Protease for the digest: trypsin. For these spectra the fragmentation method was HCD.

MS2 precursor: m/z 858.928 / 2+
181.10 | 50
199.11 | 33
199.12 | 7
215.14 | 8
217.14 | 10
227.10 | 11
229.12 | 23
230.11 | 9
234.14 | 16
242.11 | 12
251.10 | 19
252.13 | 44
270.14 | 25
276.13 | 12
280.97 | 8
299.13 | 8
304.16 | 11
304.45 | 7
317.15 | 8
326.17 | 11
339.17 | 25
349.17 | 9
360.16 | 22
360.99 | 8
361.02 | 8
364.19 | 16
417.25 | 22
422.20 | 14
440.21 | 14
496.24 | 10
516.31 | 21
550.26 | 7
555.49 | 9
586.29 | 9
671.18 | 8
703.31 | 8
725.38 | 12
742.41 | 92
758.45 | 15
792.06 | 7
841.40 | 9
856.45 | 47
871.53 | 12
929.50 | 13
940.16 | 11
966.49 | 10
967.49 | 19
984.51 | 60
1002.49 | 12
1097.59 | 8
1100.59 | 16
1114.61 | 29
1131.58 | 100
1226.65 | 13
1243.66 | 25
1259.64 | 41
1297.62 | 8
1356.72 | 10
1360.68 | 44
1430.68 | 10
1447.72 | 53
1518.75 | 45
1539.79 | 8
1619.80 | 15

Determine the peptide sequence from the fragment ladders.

With m/z 858.928 and charge 2+, the precursor has a neutral mass of 1715.841 Da.

y series read C-terminus first; origin at water plus a proton (19.018):
y2 304.16: +285.14 = a gap that could be E + R, or V + W
y3 417.25: +113.09 = L/I
y4 516.31: +99.06 = V
y6 742.41: +226.10 = a gap that could be E + P
y7 856.45: +114.04 = N
y8 984.51: +128.06 = Q
y9 1131.58: +147.07 = F
y10 1259.64: +128.06 = Q
y11 1360.68: +101.04 = T
y12 1447.72: +87.04 = S
y13 1518.75: +71.03 = A
y14 1619.80: +101.05 = T
Delta mass, final y ion to intact peptide (MH+): 97.05 = P

b ions in order from the N-terminus, measured from a proton (1.007):
b2 199.11: +198.10 = a gap that could be P + T
b3 270.14: +71.03 = A
b? 586.29: +316.15 = an unassigned stretch

Partial sequence: PTASTQFQN<226.10>VL<285.14>. L stands for leucine or isoleucine, which have the same mass.

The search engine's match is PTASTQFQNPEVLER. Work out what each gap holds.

226.10 Da is PE, whose residues add up to 226.095.
285.14 Da is ER, whose residues add up to 285.144.
Total: 1715.848 Da calculated, 1715.841 Da from the precursor.

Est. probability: 0.99
Interpreted peaks: 304.16 y(2), 417.25 y(3), 516.31 y(4), 742.41 y(6), 856.45 y(7), 984.51 y(8), 1131.58 y(9), 1259.64 y(10), 1360.68 y(11), 1447.72 y(12), 1518.75 y(13), 1619.80 y(14), 199.11 b(2), 270.14 b(3), 586.29 b(6), 725.38 y(6)-17, 967.49 y(8)-17, 1430.68 y(12)-17, 181.10 b(2)-18, 252.13 b(3)-18, 339.17 b(4)-18, 440.21 b(5)-18, 227.10 PE internal, 229.12 EV internal, 230.11 TQ internal, 276.13 QF internal, 299.13 STQ-18 internal, 317.15 STQ internal, 326.17 PEV internal